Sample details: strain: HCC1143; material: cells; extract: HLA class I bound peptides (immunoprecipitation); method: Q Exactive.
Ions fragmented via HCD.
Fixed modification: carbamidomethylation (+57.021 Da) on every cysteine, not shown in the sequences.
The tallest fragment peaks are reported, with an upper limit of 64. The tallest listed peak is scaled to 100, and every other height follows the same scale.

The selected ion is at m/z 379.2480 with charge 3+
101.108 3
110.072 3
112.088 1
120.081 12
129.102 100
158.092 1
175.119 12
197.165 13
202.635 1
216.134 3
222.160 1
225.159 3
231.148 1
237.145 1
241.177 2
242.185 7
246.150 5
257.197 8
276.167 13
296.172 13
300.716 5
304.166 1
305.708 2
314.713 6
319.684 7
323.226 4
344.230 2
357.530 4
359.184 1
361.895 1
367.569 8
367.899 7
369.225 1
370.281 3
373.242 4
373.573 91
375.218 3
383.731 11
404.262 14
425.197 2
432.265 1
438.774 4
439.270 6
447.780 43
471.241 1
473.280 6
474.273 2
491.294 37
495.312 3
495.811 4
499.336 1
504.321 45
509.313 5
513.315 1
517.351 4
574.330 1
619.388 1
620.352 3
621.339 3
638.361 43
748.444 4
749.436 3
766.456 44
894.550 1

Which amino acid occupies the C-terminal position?
Arginine (R).

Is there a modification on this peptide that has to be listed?
None to report.

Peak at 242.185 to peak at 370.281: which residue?
A difference of 128.096 is observed; it matches lysine (K), residue mass 128.095.

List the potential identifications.
* KIKKFSKTR, probability 99%

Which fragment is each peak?
373.573 -> parent-NH3^3 | 504.321 -> y8^2 | 766.456 -> y6 | 638.361 -> y5 | 447.780 -> y7^2 | 491.294 -> y4 | 404.262 -> y3 | 276.167 -> y2 | 175.119 -> y1 | 120.081 -> Imm-F | 383.731 -> y6^2 | 257.197 -> int. KK | 242.185 -> b2 | 319.684 -> y5^2 | 439.270 -> y7-NH3^2 | 314.713 -> b5-NH3^2 | 473.280 -> y4-H2O | 246.150 -> y4^2 | 748.444 -> y6-H2O | 517.351 -> int. IKKF | 373.242 -> parent-H2O^3 | 323.226 -> b5^2 | 438.774 -> y7-H2O^2 | 495.811 -> y8-NH3^2 | 370.281 -> b3 | 101.108 -> a1 | 225.159 -> b2-NH3 | 495.312 -> y8-H2O^2 | 749.436 -> y6-NH3 | 620.352 -> y5-H2O | 621.339 -> y5-NH3 | 216.134 -> int. SK | 375.218 -> y6-NH3^2 | 241.177 -> b4-NH3^2 | 112.088 -> Imm-R-NH3 | 202.635 -> y3^2 | 158.092 -> y1-NH3 | 894.550 -> y7 | 237.145 -> y4-H2O^2